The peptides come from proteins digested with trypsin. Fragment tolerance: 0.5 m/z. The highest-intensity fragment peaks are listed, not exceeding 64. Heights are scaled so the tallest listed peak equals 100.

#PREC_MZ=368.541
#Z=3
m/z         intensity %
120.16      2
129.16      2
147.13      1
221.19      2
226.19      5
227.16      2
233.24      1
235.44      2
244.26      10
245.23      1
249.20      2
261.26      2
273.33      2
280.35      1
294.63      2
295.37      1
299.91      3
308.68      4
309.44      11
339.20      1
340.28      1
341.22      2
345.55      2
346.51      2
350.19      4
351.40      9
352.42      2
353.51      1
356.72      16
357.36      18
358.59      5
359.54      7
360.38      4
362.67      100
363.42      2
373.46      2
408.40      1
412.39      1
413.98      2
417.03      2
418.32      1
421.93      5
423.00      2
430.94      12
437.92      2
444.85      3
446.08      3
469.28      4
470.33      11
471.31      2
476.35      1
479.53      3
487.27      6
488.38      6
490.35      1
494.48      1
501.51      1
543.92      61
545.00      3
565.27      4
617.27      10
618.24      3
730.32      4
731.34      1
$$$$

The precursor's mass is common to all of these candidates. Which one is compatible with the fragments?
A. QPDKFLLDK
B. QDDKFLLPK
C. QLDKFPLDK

Answer: B

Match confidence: 0.99
Explained peaks:
357.36: y3
470.33: y4
309.44: y5++
488.38: y8++
487.27: b4
129.16: y1-H2O
469.28: b4-H2O
244.26: y2 or b2
430.94: b7++ or y7++
617.27: y5 or b5-NH3
362.67: p-H2O+++
471.31: y4 isotope